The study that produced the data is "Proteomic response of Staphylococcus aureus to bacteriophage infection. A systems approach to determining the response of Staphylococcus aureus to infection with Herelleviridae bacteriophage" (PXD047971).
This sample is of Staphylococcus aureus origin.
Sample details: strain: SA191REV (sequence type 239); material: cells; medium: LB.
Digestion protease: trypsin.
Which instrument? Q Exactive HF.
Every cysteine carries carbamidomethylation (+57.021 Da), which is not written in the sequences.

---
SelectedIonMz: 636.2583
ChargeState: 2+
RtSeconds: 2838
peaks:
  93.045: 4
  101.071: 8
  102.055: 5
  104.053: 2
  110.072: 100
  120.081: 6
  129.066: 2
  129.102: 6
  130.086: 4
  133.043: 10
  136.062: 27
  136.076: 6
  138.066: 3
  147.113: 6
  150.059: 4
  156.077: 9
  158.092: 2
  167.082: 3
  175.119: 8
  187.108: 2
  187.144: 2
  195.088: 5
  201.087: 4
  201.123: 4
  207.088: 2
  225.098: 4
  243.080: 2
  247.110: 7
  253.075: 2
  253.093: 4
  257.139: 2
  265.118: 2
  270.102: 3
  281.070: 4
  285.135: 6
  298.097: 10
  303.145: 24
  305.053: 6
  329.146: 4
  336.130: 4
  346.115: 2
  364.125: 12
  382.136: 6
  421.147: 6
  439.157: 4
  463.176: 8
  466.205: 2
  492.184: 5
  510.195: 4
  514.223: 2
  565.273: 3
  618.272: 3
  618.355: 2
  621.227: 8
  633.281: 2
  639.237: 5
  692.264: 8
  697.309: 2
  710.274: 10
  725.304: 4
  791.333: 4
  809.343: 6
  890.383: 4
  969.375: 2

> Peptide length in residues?
11 residues in total.

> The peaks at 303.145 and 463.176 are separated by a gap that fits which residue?
A difference of 160.031 is observed; it matches cysteine (C) with carbamidomethylation, residue mass 160.031.

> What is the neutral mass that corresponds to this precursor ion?
1270.502 Da, calculated as (m/z − 1.00728) × 2.

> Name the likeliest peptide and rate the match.
EDHGAEAVCHF (very strong)

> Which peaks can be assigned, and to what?
303.15 y2 | 463.18 y3 | 633.28 y5 | 890.38 y8 | 514.22 y9^2 | 382.14 b3 | 439.16 b4 | 510.20 b5 | 639.24 b6 | 710.27 b7 | 809.34 b8 | 969.38 b9 | 285.14 y2-H2O | 364.13 b3-H2O | 421.15 b4-H2O | 492.18 b5-H2O | 621.23 b6-H2O | 692.26 b7-H2O | 791.33 b8-H2O | 102.06 a1 | 101.07 int GA-CO | 129.07 int GA | 195.09 int HG | 201.09 int AE | 225.10 int DH-CO | 253.09 int DH | 270.10 int CH-CO | 298.10 int CH | 329.15 int GAEA | 110.07 Imm-H | 120.08 Imm-F | 133.04 Imm-C(cam)